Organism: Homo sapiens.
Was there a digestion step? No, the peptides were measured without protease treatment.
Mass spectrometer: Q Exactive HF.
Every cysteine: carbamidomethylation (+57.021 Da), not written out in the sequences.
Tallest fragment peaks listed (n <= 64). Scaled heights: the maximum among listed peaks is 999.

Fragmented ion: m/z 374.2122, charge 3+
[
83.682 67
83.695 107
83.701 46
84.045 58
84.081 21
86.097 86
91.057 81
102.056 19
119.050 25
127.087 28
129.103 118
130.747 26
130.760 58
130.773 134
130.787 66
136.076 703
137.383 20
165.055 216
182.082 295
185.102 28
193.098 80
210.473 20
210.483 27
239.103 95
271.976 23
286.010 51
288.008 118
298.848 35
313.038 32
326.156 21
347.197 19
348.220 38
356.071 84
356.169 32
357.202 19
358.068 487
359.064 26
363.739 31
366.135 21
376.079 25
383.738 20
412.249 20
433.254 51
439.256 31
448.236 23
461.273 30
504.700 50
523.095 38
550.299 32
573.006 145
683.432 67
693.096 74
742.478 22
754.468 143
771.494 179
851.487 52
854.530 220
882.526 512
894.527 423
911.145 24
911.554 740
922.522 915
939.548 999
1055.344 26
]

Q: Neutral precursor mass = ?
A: 1119.615 Da, obtained as 3 × (m/z − 1.00728).

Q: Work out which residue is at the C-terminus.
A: Y (tyrosine).

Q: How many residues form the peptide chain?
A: 9 residues long.

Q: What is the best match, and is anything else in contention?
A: RKRLEAQGY, very likely

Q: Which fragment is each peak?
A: {"immonium E-H2O": 84.045, "immonium K-NH3": 84.081, "immonium L/I": 86.097, "immonium E": 102.056, "immonium Y": 136.076, "y1": 182.082, "y2": 239.103, "b7-NH3++": 433.254, "b8-H2O++": 461.273, "b5": 683.432, "b6": 754.468, "a7": 854.530, "b7": 882.526, "a8": 911.554, "b8-NH3": 922.522, "b8": 939.548}

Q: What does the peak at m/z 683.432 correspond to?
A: m/z 683.432 represents b5, namely the first 5 residues (RKRLE), charge 1+.

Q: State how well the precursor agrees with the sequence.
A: The computed m/z is 374.2122; the error is therefore -0.1 ppm.

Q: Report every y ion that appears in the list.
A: y1 and y2.